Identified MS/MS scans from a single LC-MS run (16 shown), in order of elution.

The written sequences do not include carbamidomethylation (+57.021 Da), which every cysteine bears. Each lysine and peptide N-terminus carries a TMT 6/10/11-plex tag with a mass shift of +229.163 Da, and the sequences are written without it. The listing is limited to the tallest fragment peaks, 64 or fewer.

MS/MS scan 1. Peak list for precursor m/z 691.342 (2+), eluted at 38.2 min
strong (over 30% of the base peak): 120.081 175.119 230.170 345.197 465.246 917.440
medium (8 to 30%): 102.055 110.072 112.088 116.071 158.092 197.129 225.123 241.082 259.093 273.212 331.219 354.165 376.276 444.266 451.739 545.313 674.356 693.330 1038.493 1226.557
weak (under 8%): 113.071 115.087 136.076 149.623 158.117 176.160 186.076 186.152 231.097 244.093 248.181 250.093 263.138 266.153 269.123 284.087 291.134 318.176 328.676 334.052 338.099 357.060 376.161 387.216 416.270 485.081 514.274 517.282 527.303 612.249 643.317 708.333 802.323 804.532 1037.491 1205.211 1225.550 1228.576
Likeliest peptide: DVTEQDFE[Methyl]R
How sure: strong
PTMs: methylation on E8
Matched intensity: 56%
Protein: Collagen alpha-6(VI) chain (Col6a6, Q8C6K9)
Neutral mass: 1380.669 Da
Fragment assignments:
ion	m/z
y1	175.119
y2	318.176
y3	465.246
y5	708.333
y8	1037.491
b1	345.197
b2	444.266
b3	545.313
b4	674.356
b6	917.440
y1-NH3	158.092
b3-H2O	527.303
a2	416.270
int(TE)	231.097
int(QD)	244.093
int(FE[Methyl]-CO)	263.138
int(FE[Methyl])	291.134
imm(E)	102.055
imm(R-NH3)	112.088
imm(F)	120.081
tag ion	230.170

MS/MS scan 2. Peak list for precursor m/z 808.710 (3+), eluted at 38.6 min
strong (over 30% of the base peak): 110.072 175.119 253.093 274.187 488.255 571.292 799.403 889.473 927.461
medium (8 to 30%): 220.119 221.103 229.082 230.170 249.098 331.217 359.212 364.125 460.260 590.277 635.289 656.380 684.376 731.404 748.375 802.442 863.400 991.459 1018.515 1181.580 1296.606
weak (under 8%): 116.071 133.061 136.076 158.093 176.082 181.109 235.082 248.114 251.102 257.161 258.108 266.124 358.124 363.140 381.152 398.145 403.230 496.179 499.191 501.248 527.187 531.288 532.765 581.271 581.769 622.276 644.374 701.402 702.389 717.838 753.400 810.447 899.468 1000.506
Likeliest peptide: EEM[Oxidation]LN[Deamidated]QHDYESASLQEVR
How sure: very strong
PTMs: oxidation on M3 and deamidation on N5
Matched intensity: 75%
Protein: Alpha-actinin-3 (Actn3, O88990)
Neutral mass: 2423.108 Da
Fragment assignments:
ion	m/z
y1	175.119
y2	274.187
y3	403.230
y4	531.288
y5	644.374
y6	731.404
y7	802.442
y8	889.473
y9	1018.515
y10	1181.580
y11	1296.606
b1	359.212
b2	488.255
b3	635.289
b4	748.375
b5	863.400
b6	991.459
b8++	622.276
y1-NH3	158.093
y2-NH3	257.161
y9-H2O	1000.506
y9-NH3++	501.248
b3-CH4SO	571.292
b4-CH4SO	684.376
b5-CH4SO	799.403
b6-CH4SO	927.461
a1	331.217
a2	460.260
int(HD)	253.093
int(QE)	258.108
int(QH)	266.124
int(N[Deamidated]QH)	381.152
int(N[Deamidated]QHD)	496.179
imm(H)	110.072
imm(Y)	136.076
tag ion	230.170

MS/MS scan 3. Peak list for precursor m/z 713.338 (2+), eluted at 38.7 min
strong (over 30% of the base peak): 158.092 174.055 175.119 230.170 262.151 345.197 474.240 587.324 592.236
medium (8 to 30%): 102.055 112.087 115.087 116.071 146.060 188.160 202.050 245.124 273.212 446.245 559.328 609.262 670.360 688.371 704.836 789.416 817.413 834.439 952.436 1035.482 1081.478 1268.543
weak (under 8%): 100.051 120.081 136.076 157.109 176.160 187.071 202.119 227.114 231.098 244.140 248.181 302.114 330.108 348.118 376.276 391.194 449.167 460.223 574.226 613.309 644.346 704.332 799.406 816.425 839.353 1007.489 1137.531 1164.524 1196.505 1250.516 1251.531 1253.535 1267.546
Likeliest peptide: DEITEW[Dioxidation]ESR
How sure: strong
PTMs: dioxidation on W6
Matched intensity: 74%
Protein: Sorting nexin-1 (Snx1, Q9WV80)
Neutral mass: 1424.661 Da
Fragment assignments:
ion	m/z
y1	175.119
y2	262.151
y3	391.194
y4	609.262
y6	839.353
y7	952.436
y8	1081.478
b1	345.197
b2	474.240
b3	587.324
b4	688.371
b5	817.413
b6	1035.482
b7	1164.524
y1-H2O	157.109
y1-NH3	158.092
y2-H2O	244.140
y2-NH3	245.124
y4-NH3	592.236
b4-H2O	670.360
b5-H2O	799.406
a2	446.245
a3	559.328
a5	789.416
a6	1007.489
p-H2O++	704.332
int(TE)	231.098
int(EW[Dioxidation]-H2O)	330.108
int(EW[Dioxidation])	348.118
int(TEW[Dioxidation])	449.167
imm(E)	102.055
imm(R-NH3)	112.087
tag ion	230.170

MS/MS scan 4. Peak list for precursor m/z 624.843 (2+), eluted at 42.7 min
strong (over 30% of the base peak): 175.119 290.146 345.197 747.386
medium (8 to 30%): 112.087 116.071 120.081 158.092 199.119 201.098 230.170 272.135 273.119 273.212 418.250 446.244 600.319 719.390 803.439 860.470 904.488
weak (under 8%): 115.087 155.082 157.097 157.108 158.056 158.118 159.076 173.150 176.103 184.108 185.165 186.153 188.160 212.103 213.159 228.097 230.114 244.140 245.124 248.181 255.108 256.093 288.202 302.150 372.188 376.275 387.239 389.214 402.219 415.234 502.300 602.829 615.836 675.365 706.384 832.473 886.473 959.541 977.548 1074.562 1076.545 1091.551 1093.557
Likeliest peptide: DTPGFIVN[Deamidated]R
How sure: very strong
PTMs: deamidation on N8
Matched intensity: 78%
Protein: Hydroxyacyl-coenzyme A dehydrogenase, mitochondrial (Hadh, Q61425)
Neutral mass: 1247.671 Da
Fragment assignments:
ion	m/z
y1	175.119
y2	290.146
y3	389.214
y4	502.300
y6	706.384
y7	803.439
y8	904.488
b1	345.197
b2	446.244
b4	600.319
b5	747.386
b6	860.470
b7	959.541
b8	1074.562
y1-H2O	157.108
y1-NH3	158.092
y2-H2O	272.135
y2-NH3	273.119
y3-NH3	372.188
y8-H2O	886.473
a2	418.250
a5	719.390
a6	832.473
p-H2O++	615.836
int(PG)	155.082
int(IV-CO)	185.165
int(IV)	213.159
int(PGF)	302.150
int(PGFI)	415.234
imm(R-NH3)	112.087
imm(F)	120.081
tag ion	230.170

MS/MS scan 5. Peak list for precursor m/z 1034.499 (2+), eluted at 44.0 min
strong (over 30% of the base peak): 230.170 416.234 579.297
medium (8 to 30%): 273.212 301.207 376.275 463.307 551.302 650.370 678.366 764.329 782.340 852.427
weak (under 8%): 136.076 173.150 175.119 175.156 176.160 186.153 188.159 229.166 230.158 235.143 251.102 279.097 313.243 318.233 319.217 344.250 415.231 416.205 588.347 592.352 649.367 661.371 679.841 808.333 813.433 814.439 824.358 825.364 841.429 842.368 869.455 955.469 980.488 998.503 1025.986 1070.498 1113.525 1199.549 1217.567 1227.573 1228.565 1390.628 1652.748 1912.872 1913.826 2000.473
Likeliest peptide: ADYVYNDEW[Trp->Kynurenin]SESK
How sure: strong
PTMs: oxidation to kynurenine on W9
Matched intensity: 80%
Protein: Isoform 3 of Titin (Ttn, A2ASS6-3)
Neutral mass: 2066.983 Da
Fragment assignments:
ion	m/z
y1	376.275
y2	463.307
y3	592.352
y5	869.455
y6	998.503
y7	1113.525
y8	1227.573
y9	1390.628
b1	301.207
b2	416.234
b3	579.297
b4	678.366
b5	841.429
b6	955.469
b7	1070.498
b8	1199.549
y4-H2O	661.371
y5-NH3	852.427
y6-H2O	980.488
a1	273.212
a3	551.302
a4	650.370
a5	813.433
p-NH3++	1025.986
int(DY-CO)	251.102
int(DY)	279.097
imm(Y)	136.076
tag ion	230.170

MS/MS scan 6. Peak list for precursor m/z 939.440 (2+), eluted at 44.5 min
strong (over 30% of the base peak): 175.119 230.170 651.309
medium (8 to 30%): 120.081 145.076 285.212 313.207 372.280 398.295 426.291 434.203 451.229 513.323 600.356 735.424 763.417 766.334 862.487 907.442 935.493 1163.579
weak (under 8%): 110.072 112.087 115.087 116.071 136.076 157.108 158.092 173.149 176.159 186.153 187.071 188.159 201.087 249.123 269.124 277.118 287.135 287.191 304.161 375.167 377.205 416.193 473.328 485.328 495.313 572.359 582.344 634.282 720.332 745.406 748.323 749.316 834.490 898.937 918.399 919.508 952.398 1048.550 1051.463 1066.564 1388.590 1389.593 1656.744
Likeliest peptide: M[Oxidation]ISSYVGEN[Deamidated]AEFER
How sure: very strong
PTMs: oxidation on M1 and deamidation on N9
Matched intensity: 65%
Protein: Succinyl-CoA:3-ketoacid coenzyme A transferase 1, mitochondrial (Oxct1, Q9D0K2)
Neutral mass: 1876.865 Da
Fragment assignments:
ion	m/z
y1	175.119
y2	304.161
y3	451.229
y5	651.309
y6	766.334
y8	952.398
y9	1051.463
y12	1388.590
b1	377.205
y1-H2O	157.108
y1-NH3	158.092
y2-NH3	287.135
y3-NH3	434.203
y5-NH3	634.282
y6-H2O	748.323
b2-CH4SO	426.291
b3-CH4SO	513.323
b4-CH4SO	600.356
b5-CH4SO	763.417
b6-CH4SO	862.487
b7-CH4SO	919.508
b8-CH4SO	1048.550
b9-CH4SO	1163.579
p-CH4SO++	907.442
imm(R-NH3)	112.087
imm(F)	120.081
imm(Y)	136.076
tag ion	230.170
y12 isotope	1389.593

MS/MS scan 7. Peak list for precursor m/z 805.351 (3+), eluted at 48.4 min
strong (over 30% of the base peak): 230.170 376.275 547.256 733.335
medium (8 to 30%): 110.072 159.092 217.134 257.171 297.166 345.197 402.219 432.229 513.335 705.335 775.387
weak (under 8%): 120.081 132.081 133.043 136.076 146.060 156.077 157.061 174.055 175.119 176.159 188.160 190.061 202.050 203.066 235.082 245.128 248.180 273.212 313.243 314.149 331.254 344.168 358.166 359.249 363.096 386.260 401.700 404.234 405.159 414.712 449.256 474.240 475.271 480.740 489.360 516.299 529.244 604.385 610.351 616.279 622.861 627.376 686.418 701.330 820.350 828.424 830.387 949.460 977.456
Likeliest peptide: DSDWPFCSDDDW[Dioxidation]NHK
How sure: strong
PTMs: dioxidation on W12
Matched intensity: 74%
Protein: Fibrinogen alpha chain (Fga, E9PV24)
Neutral mass: 2413.031 Da
Fragment assignments:
ion	m/z
y1	376.275
y2	513.335
y2++	257.171
y3	627.376
y5++	480.740
b1	345.197
b2	432.229
b3	547.256
b4	733.335
b5	830.387
b6	977.456
y1-NH3	359.249
y3-NH3	610.351
y4-NH3	828.424
y4-NH3++	414.712
b3-H2O	529.244
a2	404.234
a4	705.335
a6	949.460
int(SD)	203.066
int(PF-CO)	217.134
int(PF)	245.128
int(CSD)	363.096
int(PFC)	405.159
imm(H)	110.072
imm(F)	120.081
imm(C(cam))	133.043
imm(W)	159.092
tag ion	230.170

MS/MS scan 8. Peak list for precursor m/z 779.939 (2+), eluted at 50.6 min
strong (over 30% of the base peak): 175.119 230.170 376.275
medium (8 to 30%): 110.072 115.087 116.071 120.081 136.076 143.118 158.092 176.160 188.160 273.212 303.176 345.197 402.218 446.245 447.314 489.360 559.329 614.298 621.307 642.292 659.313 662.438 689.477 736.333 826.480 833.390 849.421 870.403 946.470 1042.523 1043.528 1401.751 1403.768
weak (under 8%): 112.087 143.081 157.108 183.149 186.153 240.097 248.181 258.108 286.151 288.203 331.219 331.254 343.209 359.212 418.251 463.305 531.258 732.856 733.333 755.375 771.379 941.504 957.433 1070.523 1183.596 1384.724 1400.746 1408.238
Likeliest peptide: GDEE[Dehydrated]LDSLIK
How sure: strong
PTMs: dehydration on E4
Matched intensity: 39%
Neutral mass: 1557.863 Da
Fragment assignments:
ion	m/z
y1	376.275
y2	489.360
y4	689.477
b2	402.218
b3	531.258
b4	642.292
b5	755.375
b6	870.403
b7	957.433
b8	1070.523
b9	1183.596
a4	614.298
a8	1042.523
tag ion	230.170
a8 isotope	1043.528

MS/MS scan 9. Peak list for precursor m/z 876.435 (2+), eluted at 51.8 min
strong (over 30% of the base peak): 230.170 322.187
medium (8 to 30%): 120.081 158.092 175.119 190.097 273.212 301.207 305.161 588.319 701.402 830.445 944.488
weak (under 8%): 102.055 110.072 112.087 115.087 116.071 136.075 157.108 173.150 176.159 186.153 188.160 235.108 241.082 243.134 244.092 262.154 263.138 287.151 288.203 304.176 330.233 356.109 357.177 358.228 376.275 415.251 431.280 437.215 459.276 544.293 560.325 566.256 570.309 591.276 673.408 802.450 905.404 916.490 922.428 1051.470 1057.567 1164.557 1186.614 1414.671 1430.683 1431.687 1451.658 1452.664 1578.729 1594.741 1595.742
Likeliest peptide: AGTQ[Deamidated]IENIEEDFR
How sure: very strong
PTMs: deamidation on Q4
Matched intensity: 84%
Neutral mass: 1750.855 Da
Fragment assignments:
ion	m/z
y1	175.119
y2	322.187
y3	437.215
y4	566.256
y7	922.428
y8	1051.470
y9	1164.557
y12	1451.658
b1	301.207
b2	358.228
b3	459.276
b4	588.319
b5	701.402
b6	830.445
b7	944.488
b8	1057.567
b9	1186.614
b11	1430.683
y1-H2O	157.108
y1-NH3	158.092
y2-H2O	304.176
y2-NH3	305.161
y7-NH3	905.404
b4-H2O	570.309
a1	273.212
a2	330.233
a3	431.280
a4	560.325
a5	673.408
a6	802.450
a7	916.490
int(Q[Deamidated]I)	243.134
int(EN)	244.092
int(IEN)	357.177
imm(E)	102.055
imm(R-NH3)	112.087
imm(F)	120.081
tag ion	230.170
b11 isotope	1431.687
y12 isotope	1452.664

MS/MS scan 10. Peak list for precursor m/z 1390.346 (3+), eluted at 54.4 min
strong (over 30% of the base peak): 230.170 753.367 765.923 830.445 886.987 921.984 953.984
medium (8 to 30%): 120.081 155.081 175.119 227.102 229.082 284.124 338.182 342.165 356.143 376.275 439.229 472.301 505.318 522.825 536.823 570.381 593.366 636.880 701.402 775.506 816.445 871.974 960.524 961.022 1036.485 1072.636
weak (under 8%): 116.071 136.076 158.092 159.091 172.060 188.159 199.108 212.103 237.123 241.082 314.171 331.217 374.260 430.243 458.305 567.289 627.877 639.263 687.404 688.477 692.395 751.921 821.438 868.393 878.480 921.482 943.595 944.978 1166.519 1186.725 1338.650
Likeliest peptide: TKSPAELSEEELFLSADEGPGEPEEPADWQTYR selected as M+3
How sure: very strong
PTMs: only the fixed ones
Matched intensity: 63%
Protein: Obscurin (Obscn, A2AAJ9)
Neutral mass: 4168.016 Da (M+3 peak)
Fragment assignments:
ion	m/z
y1	175.119
y2	338.182
y3	439.229
y4	567.289
y5	753.367
y6	868.393
y8	1036.485
b1	331.217
b2	688.477
b3	775.506
b5	943.595
b5++	472.301
b6	1072.636
b6++	536.823
b7++	593.366
b8++	636.880
b9++	701.402
b10++	765.923
b11++	830.445
b12++	886.987
b13++	960.524
y1-NH3	158.092
b8-H2O++	627.877
b9-H2O++	692.395
b11-H2O++	821.438
b12-NH3++	878.480
int(GP)	155.081
int(EP-CO)	199.108
int(GPG)	212.103
int(EP)	227.102
int(EGP)	284.124
int(AEL)	314.171
int(EPE)	356.143
int(PGEPEE)	639.263
imm(F)	120.081
imm(Y)	136.076
imm(W)	159.091
tag ion	230.170
b13++ isotope	961.022

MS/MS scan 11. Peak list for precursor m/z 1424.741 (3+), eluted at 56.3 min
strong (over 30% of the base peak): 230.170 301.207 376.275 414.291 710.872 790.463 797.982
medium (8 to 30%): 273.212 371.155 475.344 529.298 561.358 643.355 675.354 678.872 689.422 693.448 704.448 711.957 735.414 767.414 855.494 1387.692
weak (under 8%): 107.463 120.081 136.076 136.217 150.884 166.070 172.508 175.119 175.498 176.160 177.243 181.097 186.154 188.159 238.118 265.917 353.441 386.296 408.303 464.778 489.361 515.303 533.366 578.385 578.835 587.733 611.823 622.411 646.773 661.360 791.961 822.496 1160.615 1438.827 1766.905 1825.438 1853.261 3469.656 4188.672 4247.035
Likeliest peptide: ALFQTPSADVEEANVSETGASVEN[Deamidated]GDKTFISQLK selected as M+1
How sure: strong
PTMs: deamidation on N24
Matched intensity: 54%
Protein: Isoform 3 of Titin (Ttn, A2ASS6-3)
Neutral mass: 4271.201 Da (M+1 peak)
Fragment assignments:
ion	m/z
y1	376.275
y2	489.361
y4	704.448
y8++	711.957
y10++	797.982
y11++	855.494
b1	301.207
b2	414.291
b3	561.358
b4	689.422
b5	790.463
b9	1160.615
a1	273.212
a2	386.296
a3	533.366
int(PSAD)	371.155
imm(F)	120.081
tag ion	230.170

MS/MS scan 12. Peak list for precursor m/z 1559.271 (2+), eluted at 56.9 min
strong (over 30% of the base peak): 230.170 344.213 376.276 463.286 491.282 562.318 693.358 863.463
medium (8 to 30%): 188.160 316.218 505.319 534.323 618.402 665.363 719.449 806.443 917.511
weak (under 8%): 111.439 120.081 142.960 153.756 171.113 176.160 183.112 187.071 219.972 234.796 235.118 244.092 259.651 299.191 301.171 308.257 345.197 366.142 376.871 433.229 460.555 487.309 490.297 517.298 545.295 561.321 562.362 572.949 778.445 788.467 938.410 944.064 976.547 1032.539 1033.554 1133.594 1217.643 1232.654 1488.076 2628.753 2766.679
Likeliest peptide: NFAMIGLGCGEGGEVVVTDM[Oxidation]DTIEK selected as M+1
How sure: very strong
PTMs: oxidation on M20
Matched intensity: 87%
Protein: Ubiquitin-like modifier-activating enzyme 1 (Uba1, Q02053)
Neutral mass: 3116.527 Da (M+1 peak)
Fragment assignments:
ion	m/z
y1	376.276
y2	505.319
y3	618.402
y4	719.449
b1	344.213
b2	491.282
b3	562.318
b4	693.358
b5	806.443
b6	863.463
b7	976.547
y2-H2O	487.309
y6-CH4SO	917.511
y7-CH4SO	1032.539
y8-CH4SO	1133.594
y9-CH4SO	1232.654
b3-NH3	545.295
a1	316.218
a2	463.286
a3	534.323
a4	665.363
a5	778.445
int(IG)	171.113
int(GE)	187.071
int(GEG)	244.092
imm(F)	120.081
tag ion	230.170

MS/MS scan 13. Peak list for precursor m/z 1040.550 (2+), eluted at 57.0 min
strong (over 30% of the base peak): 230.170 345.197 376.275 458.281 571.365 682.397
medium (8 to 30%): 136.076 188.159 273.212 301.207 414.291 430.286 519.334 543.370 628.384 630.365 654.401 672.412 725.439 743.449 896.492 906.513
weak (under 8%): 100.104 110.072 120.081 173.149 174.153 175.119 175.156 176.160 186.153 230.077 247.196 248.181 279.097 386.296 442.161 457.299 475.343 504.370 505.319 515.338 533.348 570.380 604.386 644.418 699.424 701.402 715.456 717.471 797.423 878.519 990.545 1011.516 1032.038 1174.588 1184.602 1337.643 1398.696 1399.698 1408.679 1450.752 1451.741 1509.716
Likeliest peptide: DLLTAYYDVDYE[Methyl]K
How sure: strong
PTMs: methylation on E12
Matched intensity: 76%
Protein: Protein disulfide-isomerase A3 (Pdia3, P27773)
Neutral mass: 2079.085 Da
Fragment assignments:
ion	m/z
y1	376.275
y2	519.334
y3	682.397
y4	797.423
y5	896.492
y6	1011.516
y7	1174.588
y8	1337.643
y9	1408.679
y10	1509.716
b1	345.197
b2	458.281
b3	571.365
b4	672.412
b5	743.449
b6	906.513
b8	1184.602
b10	1398.696
b4-H2O	654.401
b5-H2O	725.439
a2	430.286
a3	543.370
a4	644.418
a5	715.456
a6	878.519
p-NH3++	1032.038
int(YD)	279.097
int(YYD)	442.161
imm(Y)	136.076
tag ion	230.170
b10 isotope	1399.698

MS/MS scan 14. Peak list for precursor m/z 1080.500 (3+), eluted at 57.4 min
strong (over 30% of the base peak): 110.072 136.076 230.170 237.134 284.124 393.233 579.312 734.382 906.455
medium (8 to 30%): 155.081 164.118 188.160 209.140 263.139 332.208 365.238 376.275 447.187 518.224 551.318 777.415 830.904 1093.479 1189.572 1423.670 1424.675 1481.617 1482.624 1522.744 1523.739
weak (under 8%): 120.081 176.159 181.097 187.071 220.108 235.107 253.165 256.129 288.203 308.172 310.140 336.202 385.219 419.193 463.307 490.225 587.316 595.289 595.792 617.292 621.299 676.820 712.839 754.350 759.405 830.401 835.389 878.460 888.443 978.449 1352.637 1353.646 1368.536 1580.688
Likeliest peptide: YWPTEPGEYAVHVICDDEDIRDSPF
How sure: very strong
PTMs: only the fixed ones
Matched intensity: 87%
Protein: Filamin-C (Flnc, Q8VHX6)
Neutral mass: 3238.478 Da
Fragment assignments:
ion	m/z
y2	263.139
y5	621.299
y6	734.382
y8	978.449
y9	1093.479
y11	1368.536
y12	1481.617
y13	1580.688
b1	393.233
b2	579.312
b4	777.415
b5	906.455
b8	1189.572
b9	1352.637
b10	1423.670
b11	1522.744
b12++	830.401
y4-H2O	447.187
b4-H2O	759.405
b5-H2O	888.443
a1	365.238
a2	551.318
a5	878.460
int(PG)	155.081
int(GE)	187.071
int(VH-CO)	209.140
int(YA)	235.107
int(VH)	237.134
int(EPG)	284.124
int(AVH)	308.172
int(VHV)	336.202
int(DIR)	385.219
int(PGEYA)	518.224
int(PGEYAV)	617.292
imm(H)	110.072
imm(F)	120.081
imm(Y)	136.076
tag ion	230.170
b12++ isotope	830.904
b9 isotope	1353.646
b10 isotope	1424.675
y12 isotope	1482.624
b11 isotope	1523.739

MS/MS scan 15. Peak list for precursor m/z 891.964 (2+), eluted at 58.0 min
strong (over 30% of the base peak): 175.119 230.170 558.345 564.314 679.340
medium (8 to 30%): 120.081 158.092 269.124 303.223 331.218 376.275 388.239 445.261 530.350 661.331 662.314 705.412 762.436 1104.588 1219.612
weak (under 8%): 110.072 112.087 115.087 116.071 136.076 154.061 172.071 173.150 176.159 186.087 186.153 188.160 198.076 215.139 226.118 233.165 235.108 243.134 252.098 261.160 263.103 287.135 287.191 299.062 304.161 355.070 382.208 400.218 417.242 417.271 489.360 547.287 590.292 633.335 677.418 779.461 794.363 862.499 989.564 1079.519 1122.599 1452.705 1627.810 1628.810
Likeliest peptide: TGGLFGQVDN[Deamidated]FLER
How sure: very strong
PTMs: deamidation on N10
Matched intensity: 80%
Protein: Voltage-dependent L-type calcium channel subunit alpha-1S (Cacna1s, Q02789)
Neutral mass: 1781.913 Da
Fragment assignments:
ion	m/z
y1	175.119
y2	304.161
y3	417.242
y4	564.314
y5	679.340
y6	794.363
y13	1452.705
b1	331.218
b2	388.239
b3	445.261
b4	558.345
b5	705.412
b6	762.436
b8	989.564
b9	1104.588
b10	1219.612
y1-NH3	158.092
y2-NH3	287.135
y3-NH3	400.218
y4-NH3	547.287
y5-H2O	661.331
y5-NH3	662.314
a1	303.223
a4	530.350
a5	677.418
int(GQ)	186.087
int(LE-CO)	215.139
int(LF-CO)	233.165
int(N[Deamidated]F-CO)	235.108
int(LE)	243.134
int(LF)	261.160
int(N[Deamidated]F)	263.103
imm(R-NH3)	112.087
imm(F)	120.081
tag ion	230.170

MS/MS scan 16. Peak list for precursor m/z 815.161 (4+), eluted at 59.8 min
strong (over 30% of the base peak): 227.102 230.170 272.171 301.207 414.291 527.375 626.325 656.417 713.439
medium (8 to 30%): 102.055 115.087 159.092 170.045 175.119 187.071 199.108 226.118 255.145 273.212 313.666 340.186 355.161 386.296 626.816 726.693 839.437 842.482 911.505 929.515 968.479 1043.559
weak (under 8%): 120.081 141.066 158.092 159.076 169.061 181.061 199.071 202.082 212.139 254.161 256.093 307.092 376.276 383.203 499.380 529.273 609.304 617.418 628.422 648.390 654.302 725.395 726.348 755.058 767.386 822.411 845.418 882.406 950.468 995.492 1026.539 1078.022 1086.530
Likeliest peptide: ALLEGESNPEILIWTENIENVPQEPR with a calcium ion in place of two protons (+37.947 Da) (unlocalised)
How sure: strong
Protein: Synemin (Synm, Q70IV5)
Neutral mass: 3256.615 Da
Fragment assignments:
ion	m/z
y1	175.119
y2	272.171
y4	529.273
y5	626.325
y5++	313.666
y6	725.395
y7	839.437
y8	968.479
b1	301.207
b2	414.291
b3	527.375
b4	656.417
b5	713.439
b6	842.482
b7	929.515
b8	1043.559
y1-NH3	158.092
y2-H2O	254.161
y2-NH3	255.145
y3-H2O	383.203
y5-NH3	609.304
y7-NH3	822.411
y8-H2O	950.468
b7-H2O	911.505
b8-NH3	1026.539
a1	273.212
a2	386.296
a3	499.380
a4	628.422
int(EG-CO)	159.076
int(EG-H2O)	169.061
int(EG)	187.071
int(PE-CO)	199.108
int(SN)	202.082
int(PQ)	226.118
int(PE)	227.102
int(PEI)	340.186
int(PQE)	355.161
imm(E)	102.055
imm(W)	159.092
tag ion	230.170

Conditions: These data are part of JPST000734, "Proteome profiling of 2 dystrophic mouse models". The sample comes from Mus musculus. Recorded for this sample: strain: C57BL/6 background; material: tibialis anterior muscle; health: mixed: healthy and Duchenne muscular dystrophy models; time: 16 weeks of age; multiplexed genotypes: wild type, mdx, mdx52 (3 mice each); fraction: IEF fraction 10. The peptides come from proteins digested with trypsin. The peptide ions were fragmented by HCD; the mass spectrometer was Q Exactive.